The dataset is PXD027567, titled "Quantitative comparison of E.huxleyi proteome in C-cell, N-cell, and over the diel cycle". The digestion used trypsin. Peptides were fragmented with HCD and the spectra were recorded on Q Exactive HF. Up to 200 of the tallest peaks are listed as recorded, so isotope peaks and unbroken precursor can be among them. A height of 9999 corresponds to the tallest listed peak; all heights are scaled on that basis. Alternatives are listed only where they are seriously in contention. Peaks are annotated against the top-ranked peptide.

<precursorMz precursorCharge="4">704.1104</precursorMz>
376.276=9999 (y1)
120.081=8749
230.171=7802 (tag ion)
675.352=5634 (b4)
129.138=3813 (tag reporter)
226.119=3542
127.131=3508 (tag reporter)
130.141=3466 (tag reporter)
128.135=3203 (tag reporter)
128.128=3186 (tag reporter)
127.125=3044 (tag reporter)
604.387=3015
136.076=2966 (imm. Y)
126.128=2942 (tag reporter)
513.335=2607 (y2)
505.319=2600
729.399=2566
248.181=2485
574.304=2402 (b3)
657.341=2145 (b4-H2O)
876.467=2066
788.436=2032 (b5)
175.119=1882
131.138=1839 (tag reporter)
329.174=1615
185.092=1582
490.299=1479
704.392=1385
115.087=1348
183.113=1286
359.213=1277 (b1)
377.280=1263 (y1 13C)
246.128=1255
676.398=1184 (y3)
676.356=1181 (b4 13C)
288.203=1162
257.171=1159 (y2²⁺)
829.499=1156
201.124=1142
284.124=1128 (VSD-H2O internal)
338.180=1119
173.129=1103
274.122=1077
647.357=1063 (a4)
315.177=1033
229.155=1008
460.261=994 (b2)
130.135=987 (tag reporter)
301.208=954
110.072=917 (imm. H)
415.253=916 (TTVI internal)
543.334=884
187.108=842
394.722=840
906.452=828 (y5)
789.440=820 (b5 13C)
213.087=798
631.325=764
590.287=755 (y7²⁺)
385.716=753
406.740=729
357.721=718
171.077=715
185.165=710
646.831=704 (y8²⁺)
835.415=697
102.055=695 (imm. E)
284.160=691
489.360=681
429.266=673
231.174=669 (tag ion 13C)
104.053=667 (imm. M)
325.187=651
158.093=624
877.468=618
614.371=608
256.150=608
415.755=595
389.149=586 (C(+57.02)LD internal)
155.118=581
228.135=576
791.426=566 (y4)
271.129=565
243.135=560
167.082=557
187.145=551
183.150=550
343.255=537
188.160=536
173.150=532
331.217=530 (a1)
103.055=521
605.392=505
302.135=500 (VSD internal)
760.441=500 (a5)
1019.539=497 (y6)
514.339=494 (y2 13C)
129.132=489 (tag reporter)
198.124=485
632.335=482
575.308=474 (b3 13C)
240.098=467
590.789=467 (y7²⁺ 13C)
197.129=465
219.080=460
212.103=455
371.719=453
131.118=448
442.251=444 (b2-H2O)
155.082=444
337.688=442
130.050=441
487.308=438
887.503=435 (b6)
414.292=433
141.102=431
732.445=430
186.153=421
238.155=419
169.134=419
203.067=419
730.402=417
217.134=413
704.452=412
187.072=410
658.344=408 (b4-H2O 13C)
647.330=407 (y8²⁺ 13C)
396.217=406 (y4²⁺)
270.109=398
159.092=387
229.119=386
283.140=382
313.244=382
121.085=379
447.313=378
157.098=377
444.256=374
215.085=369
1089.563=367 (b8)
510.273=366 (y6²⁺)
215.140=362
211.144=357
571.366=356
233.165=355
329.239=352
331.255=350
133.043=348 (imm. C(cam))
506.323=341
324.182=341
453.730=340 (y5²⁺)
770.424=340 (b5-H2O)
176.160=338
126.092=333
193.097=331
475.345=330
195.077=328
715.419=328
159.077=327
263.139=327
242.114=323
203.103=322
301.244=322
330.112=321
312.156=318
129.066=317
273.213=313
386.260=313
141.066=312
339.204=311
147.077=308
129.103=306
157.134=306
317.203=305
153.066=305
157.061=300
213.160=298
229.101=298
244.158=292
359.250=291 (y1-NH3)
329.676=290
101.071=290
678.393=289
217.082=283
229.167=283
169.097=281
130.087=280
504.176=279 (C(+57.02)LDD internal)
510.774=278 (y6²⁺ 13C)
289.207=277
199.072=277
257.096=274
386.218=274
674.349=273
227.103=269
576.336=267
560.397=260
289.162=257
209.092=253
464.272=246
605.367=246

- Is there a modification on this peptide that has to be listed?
  Yes, list a TMT 6/10/11-plex tag on the N-terminus, carbamidomethylation on C14 and a TMT 6/10/11-plex tag on K20.

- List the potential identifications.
  1. (+229.16)-ETNTLVSDMTTVIC(+57.02)LDDYHK(+229.16)	very high

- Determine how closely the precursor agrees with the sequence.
  With a calculated m/z of 704.1080, the error comes to +3.4 ppm.